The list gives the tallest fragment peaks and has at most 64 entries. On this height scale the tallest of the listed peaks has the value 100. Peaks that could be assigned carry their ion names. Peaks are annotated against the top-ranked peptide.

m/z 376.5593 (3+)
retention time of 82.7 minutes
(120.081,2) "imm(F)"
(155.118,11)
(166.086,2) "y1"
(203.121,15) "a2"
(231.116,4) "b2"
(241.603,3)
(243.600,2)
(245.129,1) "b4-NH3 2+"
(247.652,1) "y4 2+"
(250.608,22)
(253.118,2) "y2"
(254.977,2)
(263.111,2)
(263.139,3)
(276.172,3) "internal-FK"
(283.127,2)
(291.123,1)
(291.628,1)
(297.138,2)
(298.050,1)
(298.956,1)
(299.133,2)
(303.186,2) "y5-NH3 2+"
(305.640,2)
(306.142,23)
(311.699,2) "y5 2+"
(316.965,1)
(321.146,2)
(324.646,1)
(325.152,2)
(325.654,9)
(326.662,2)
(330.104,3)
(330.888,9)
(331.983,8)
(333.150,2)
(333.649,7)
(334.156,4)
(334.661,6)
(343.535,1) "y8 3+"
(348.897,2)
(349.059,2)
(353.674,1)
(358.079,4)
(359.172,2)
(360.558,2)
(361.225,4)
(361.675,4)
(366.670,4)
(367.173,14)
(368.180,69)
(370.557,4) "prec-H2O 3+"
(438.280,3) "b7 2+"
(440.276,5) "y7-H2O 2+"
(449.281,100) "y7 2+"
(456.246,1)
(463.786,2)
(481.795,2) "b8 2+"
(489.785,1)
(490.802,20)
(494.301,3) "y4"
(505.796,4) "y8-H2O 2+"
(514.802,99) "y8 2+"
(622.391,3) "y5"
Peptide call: VMFKKIKSF
ID confidence: 99%
Formula: C55H90N12O11S
Error: -1.1 ppm
Share of listed intensity explained: 49%
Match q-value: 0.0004
Protein: Thioredoxin-interacting protein (TXNIP, Q9H3M7)
Protein's organism: Homo sapiens

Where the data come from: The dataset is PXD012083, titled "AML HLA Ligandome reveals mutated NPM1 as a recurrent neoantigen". The sample derives from Homo sapiens. No protease digestion was performed before the peptides were measured. Note that fragmentation was by CID.